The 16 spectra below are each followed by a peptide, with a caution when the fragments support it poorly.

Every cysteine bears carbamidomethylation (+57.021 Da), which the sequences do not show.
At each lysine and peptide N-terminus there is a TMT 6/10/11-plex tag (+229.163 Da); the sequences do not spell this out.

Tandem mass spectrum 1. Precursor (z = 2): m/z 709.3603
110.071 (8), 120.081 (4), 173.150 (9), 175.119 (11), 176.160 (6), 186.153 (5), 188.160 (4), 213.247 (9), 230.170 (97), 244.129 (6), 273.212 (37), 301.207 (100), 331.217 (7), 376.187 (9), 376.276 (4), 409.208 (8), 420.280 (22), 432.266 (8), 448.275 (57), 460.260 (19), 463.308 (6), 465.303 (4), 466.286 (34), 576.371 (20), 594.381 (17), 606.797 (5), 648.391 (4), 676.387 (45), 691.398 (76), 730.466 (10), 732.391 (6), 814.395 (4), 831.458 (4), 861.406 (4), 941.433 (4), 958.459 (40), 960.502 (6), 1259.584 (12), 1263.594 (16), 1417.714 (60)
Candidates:
  TEPPCVGAMAR 0.90
Mods: only the fixed ones | Monoisotopic mass: 1416.7056 Da | Organism: Homo sapiens
Ion assignments: 175.119 [y1]; 861.406 [y8]; 958.459 [y9]; 331.217 [b1]; 460.260 [b2]; 814.395 [b5]; 941.433 [y9-NH3]; 432.266 [a2]; 1417.714 [p]; 230.170 [intact tag]

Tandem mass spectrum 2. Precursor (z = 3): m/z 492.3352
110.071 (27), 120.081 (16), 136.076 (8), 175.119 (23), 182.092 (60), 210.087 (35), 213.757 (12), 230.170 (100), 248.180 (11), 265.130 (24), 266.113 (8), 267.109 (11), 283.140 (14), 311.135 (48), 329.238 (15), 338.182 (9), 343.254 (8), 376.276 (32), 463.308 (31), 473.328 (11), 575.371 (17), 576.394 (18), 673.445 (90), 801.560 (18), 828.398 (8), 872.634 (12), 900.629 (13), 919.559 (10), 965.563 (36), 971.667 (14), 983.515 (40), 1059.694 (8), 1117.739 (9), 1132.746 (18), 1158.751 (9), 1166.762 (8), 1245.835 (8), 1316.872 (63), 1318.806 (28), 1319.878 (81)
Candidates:
  IKTVAQK 0.90
Mods: only the fixed ones | Monoisotopic mass: 1473.9851 Da | Organism: Homo sapiens
Ion assignments: 376.276 [y1]; 575.371 [y3]; 1132.746 [y6]; 343.254 [b1]; 801.560 [b3]; 900.629 [b4]; 971.667 [b5]; 872.634 [a4]; 230.170 [intact tag]

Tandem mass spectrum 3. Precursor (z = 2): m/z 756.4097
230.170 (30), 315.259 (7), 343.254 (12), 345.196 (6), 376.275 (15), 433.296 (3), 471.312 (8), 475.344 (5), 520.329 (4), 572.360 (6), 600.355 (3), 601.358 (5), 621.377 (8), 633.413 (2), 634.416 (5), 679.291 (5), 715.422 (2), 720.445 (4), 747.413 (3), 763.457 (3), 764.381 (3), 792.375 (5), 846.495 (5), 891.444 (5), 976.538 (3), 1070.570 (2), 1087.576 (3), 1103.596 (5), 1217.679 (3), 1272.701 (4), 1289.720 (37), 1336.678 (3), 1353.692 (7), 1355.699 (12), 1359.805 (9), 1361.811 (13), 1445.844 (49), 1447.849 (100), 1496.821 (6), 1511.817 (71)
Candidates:
  DSSCIVTSGK 0.90
Mods: only the fixed ones | Monoisotopic mass: 1510.8067 Da | Organism: Homo sapiens
Ion assignments: 376.275 [y1]; 433.296 [y2]; 520.329 [y3]; 621.377 [y4]; 720.445 [y5]; 345.196 [b1]; 679.291 [b4]; 792.375 [b5]; 891.444 [b6]; 976.538 [y7-NH3]; 764.381 [a5]; 1511.817 [p]; 230.170 [intact tag]

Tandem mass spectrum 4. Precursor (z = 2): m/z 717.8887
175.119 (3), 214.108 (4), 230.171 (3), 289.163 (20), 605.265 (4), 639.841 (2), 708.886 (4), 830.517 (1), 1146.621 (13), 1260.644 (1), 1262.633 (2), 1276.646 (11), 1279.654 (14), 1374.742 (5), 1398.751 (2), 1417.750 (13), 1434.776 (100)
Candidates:
  NKEGSGDGGR 0.90
Mods: only the fixed ones | Monoisotopic mass: 1433.7628 Da | Organism: Homo sapiens
Ion assignments: 175.119 [y1]; 289.163 [y3]; 605.265 [y7]; 830.517 [b3]; 1146.621 [b7]; 708.886 [p-H2O 2+]; 1434.776 [p]; 230.171 [intact tag]

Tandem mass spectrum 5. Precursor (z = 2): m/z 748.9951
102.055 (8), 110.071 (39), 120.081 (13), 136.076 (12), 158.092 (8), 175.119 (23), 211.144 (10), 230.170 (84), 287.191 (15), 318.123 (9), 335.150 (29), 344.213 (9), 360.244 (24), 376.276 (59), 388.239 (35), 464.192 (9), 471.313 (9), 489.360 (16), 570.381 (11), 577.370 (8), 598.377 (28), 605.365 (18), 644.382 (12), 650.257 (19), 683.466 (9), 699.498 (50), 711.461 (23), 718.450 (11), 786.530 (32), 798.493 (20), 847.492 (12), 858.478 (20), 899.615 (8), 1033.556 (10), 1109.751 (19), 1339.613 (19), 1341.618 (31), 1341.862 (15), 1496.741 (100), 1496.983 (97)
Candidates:
  GTPLISPLIK 0.99
Mods: only the fixed ones | Monoisotopic mass: 1495.9743 Da | Organism: Homo sapiens
Ion assignments: 376.276 [y1]; 489.360 [y2]; 699.498 [y4]; 786.530 [y5]; 899.615 [y6]; 1109.751 [y8]; 287.191 [b1]; 388.239 [b2]; 598.377 [b4]; 711.461 [b5]; 798.493 [b6]; 360.244 [a2]; 570.381 [a4]; 683.466 [a5]; 1496.983 [p]; 230.170 [intact tag]

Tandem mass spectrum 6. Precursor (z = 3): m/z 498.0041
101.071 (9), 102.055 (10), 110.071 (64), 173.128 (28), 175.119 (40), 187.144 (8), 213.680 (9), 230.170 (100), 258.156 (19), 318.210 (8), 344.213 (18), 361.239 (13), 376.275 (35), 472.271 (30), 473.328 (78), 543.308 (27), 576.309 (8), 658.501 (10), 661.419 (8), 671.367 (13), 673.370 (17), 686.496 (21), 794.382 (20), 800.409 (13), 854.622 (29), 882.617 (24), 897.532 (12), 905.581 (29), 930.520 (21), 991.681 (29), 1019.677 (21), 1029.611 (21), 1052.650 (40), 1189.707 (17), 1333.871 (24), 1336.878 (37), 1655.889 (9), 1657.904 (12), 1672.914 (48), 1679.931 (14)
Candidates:
  VKPVHPK 0.95
Mods: only the fixed ones | Monoisotopic mass: 1490.9906 Da | Organism: Homo sapiens
Ion assignments: 376.275 [y1]; 473.328 [y2]; 686.496 [b2]; 882.617 [b4]; 1019.677 [b5]; 658.501 [a2]; 854.622 [a4]; 991.681 [a5]; 110.071 [imm(H)]; 230.170 [intact tag]

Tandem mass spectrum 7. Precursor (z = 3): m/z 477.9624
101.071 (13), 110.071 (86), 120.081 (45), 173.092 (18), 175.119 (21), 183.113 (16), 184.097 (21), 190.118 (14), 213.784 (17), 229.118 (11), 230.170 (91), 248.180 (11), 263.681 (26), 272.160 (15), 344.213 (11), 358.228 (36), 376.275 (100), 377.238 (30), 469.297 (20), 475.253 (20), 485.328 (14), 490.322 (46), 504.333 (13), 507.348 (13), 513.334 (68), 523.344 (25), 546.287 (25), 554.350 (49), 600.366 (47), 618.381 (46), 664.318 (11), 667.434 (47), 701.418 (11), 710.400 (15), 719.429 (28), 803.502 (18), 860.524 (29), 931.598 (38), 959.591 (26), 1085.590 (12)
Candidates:
  FIQTLSHK 0.99
Mods: only the fixed ones | Monoisotopic mass: 1430.8651 Da | Organism: Homo sapiens
Ion assignments: 376.275 [y1]; 513.334 [y2]; 600.366 [y3]; 377.238 [b1]; 490.322 [b2]; 618.381 [b3]; 719.429 [b4]; 701.418 [b4-H2O]; 101.071 [imm(Q)]; 110.071 [imm(H)]; 120.081 [imm(F)]; 230.170 [intact tag]

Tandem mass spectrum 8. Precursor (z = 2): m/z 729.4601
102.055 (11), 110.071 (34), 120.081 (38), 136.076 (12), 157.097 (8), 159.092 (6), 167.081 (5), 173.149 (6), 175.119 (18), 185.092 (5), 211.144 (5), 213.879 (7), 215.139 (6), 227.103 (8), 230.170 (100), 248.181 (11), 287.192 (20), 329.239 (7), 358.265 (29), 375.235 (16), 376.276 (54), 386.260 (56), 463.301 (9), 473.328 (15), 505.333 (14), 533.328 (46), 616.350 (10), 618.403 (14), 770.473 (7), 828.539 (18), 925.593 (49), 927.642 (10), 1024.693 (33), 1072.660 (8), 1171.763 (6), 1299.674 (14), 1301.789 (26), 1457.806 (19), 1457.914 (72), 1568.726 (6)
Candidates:
  GVFPPLLEK 0.99
Mods: only the fixed ones | Monoisotopic mass: 1456.9059 Da | Organism: Homo sapiens
Ion assignments: 376.276 [y1]; 618.403 [y3]; 828.539 [y5]; 925.593 [y6]; 463.301 [y6 2+]; 1072.660 [y7]; 287.192 [b1]; 386.260 [b2]; 533.328 [b3]; 358.265 [a2]; 505.333 [a3]; 1457.914 [p]; 211.144 [internal PL]; 102.055 [imm(E)]; 120.081 [imm(F)]; 230.170 [intact tag]

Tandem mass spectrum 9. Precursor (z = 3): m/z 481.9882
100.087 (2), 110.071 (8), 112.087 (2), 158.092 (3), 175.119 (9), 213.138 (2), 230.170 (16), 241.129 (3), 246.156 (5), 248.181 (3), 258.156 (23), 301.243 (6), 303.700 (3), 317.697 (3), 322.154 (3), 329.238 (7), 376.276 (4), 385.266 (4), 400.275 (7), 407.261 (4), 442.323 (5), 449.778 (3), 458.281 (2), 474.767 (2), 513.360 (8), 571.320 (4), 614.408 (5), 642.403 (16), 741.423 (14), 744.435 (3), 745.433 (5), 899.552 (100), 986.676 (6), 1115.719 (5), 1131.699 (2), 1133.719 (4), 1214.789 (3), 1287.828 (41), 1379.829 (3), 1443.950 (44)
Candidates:
  VEGPVKK 0.90
Mods: only the fixed ones | Monoisotopic mass: 1442.9429 Da | Organism: Homo sapiens
Ion assignments: 376.276 [y1]; 986.676 [y5]; 1115.719 [y6]; 329.238 [b1]; 458.281 [b2]; 301.243 [a1]; 1443.950 [p]; 230.170 [intact tag]

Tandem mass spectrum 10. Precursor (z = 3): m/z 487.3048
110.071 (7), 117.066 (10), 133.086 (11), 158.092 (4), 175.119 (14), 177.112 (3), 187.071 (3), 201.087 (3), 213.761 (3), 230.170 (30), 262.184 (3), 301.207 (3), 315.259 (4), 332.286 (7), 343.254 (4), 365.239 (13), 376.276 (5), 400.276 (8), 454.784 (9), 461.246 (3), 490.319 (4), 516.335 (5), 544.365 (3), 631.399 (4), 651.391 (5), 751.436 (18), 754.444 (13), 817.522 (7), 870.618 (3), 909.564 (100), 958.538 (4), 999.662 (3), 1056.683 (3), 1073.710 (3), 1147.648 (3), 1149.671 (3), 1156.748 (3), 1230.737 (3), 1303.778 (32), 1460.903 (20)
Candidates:
  IKAVEGQTR 0.85
Mods: only the fixed ones | Monoisotopic mass: 1458.8924 Da | Organism: Homo sapiens
Ion assignments: 175.119 [y1]; 461.246 [y4]; 343.254 [b1]; 870.618 [b4]; 999.662 [b5]; 1056.683 [b6]; 158.092 [y1-NH3]; 315.259 [a1]; 230.170 [intact tag]

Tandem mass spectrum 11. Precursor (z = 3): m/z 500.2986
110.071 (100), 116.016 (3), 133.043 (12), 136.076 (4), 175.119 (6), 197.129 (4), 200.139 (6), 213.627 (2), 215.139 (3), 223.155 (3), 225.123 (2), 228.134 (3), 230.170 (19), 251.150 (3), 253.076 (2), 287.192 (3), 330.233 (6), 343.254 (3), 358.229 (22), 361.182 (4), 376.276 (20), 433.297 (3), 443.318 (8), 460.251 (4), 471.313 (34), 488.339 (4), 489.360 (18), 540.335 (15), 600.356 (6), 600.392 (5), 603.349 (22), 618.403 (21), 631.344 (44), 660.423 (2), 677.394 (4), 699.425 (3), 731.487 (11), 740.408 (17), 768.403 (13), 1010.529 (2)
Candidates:
  GALCHLELK 0.99
Mods: only the fixed ones | Monoisotopic mass: 1497.8743 Da | Organism: Homo sapiens
Ion assignments: 376.276 [y1]; 489.360 [y2]; 618.403 [y3]; 731.487 [y4]; 287.192 [b1]; 358.229 [b2]; 471.313 [b3]; 631.344 [b4]; 768.403 [b5]; 1010.529 [b7]; 600.392 [y3-H2O]; 330.233 [a2]; 443.318 [a3]; 603.349 [a4]; 740.408 [a5]; 223.155 [internal HL-CO]; 251.150 [internal HL]; 110.071 [imm(H)]; 133.043 [imm(C(cam))]; 230.170 [intact tag]

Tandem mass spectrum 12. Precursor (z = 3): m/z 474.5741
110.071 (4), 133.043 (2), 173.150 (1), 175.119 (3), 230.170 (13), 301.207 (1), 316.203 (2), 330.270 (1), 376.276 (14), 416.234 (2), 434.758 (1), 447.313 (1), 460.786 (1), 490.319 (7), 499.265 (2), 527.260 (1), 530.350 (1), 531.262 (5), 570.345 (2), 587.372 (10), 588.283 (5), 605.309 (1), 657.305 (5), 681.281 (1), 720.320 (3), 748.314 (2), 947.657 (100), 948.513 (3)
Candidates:
  ADDGCSPNK 0.99
Mods: only the fixed ones | Monoisotopic mass: 1420.7022 Da | Organism: Homo sapiens
Ion assignments: 376.276 [y1]; 490.319 [y2]; 587.372 [y3]; 301.207 [b1]; 416.234 [b2]; 531.262 [b3]; 588.283 [b4]; 748.314 [b5]; 570.345 [y3-NH3]; 720.320 [a5]; 133.043 [imm(C(cam))]; 230.170 [intact tag]

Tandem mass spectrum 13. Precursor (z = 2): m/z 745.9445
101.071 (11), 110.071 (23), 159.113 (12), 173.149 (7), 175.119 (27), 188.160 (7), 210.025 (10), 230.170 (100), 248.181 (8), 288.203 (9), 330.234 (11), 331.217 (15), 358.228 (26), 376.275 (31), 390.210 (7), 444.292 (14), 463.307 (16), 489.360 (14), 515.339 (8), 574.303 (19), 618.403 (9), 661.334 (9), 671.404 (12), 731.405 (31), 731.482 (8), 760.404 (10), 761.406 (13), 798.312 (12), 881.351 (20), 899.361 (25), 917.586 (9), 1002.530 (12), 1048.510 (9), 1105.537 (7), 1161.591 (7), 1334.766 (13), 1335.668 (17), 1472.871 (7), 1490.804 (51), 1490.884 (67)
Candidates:
  QTDSVLELK 0.99
Mods: only the fixed ones | Monoisotopic mass: 1489.8758 Da | Organism: Homo sapiens
Ion assignments: 376.275 [y1]; 489.360 [y2]; 618.403 [y3]; 731.482 [y4]; 917.586 [y6]; 358.228 [b1]; 574.303 [b3]; 661.334 [b4]; 760.404 [b5]; 1002.530 [b7]; 330.234 [a1]; 1490.884 [p]; 101.071 [imm(Q)]; 230.170 [intact tag]

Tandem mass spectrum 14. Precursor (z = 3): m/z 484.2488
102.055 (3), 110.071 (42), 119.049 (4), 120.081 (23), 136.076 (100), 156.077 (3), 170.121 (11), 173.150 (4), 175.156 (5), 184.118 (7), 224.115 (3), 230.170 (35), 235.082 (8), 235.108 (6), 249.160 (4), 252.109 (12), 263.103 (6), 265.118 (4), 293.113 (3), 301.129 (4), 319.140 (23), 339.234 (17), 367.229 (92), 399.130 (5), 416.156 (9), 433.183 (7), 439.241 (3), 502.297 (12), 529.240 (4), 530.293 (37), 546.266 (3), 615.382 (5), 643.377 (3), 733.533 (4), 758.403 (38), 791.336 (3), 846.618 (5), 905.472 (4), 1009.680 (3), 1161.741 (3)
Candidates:
  HYIQTM[Oxidation]QER 0.65
Ion assignments: 367.229 [b1]; 184.118 [b1 2+]; 530.293 [b2]; 643.377 [b3]; 791.336 [y6-NH3]; 339.234 [a1]; 502.297 [a2]; 615.382 [a3]; 102.055 [imm(E)]; 110.071 [imm(H)]; 136.076 [imm(Y)]; 230.170 [intact tag]

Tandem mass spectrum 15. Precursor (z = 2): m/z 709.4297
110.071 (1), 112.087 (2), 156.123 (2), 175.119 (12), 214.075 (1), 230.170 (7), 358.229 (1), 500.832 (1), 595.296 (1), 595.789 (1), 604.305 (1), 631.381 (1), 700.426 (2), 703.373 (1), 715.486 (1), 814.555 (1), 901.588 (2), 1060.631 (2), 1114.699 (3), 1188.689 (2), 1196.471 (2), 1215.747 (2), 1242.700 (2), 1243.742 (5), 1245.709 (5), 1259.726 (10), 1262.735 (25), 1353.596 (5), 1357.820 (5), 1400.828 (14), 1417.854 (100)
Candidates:
  QKVSVNER 0.99
Mods: only the fixed ones | Monoisotopic mass: 1416.8455 Da | Organism: Homo sapiens
Ion assignments: 175.119 [y1]; 604.305 [y5]; 703.373 [y6]; 1060.631 [y7]; 358.229 [b1]; 715.486 [b2]; 814.555 [b3]; 901.588 [b4]; 500.832 [b5 2+]; 1114.699 [b6]; 1243.742 [b7]; 1215.747 [a7]; 700.426 [p-H2O 2+]; 1417.854 [p]; 112.087 [imm(R-NH3)]; 230.170 [intact tag]

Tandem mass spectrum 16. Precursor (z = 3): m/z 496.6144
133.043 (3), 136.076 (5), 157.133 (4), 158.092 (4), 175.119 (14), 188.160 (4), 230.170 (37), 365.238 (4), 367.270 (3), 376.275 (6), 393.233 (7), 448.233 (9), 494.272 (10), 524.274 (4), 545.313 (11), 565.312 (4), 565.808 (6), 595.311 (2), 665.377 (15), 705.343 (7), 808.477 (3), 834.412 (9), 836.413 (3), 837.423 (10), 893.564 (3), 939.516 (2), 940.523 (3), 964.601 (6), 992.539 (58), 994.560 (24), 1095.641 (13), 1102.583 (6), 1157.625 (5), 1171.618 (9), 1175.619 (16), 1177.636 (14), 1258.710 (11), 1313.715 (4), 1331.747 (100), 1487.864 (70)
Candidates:
  EKYDYVGR 0.90
Mods: only the fixed ones | Monoisotopic mass: 1486.8186 Da | Organism: Homo sapiens
Ion assignments: 175.119 [y1]; 494.272 [y4]; 565.312 [y7 2+]; 994.560 [b4]; 1157.625 [b5]; 1313.715 [b7]; 158.092 [y1-NH3]; 136.076 [imm(Y)]; 230.170 [intact tag]

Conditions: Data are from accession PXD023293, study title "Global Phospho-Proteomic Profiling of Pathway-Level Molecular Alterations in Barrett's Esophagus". Derived from Homo sapiens. Proteolysis was carried out with trypsin. MS/MS acquired on Q Exactive HF-X. Charge deconvolution was applied to those fragments whose charge was readable.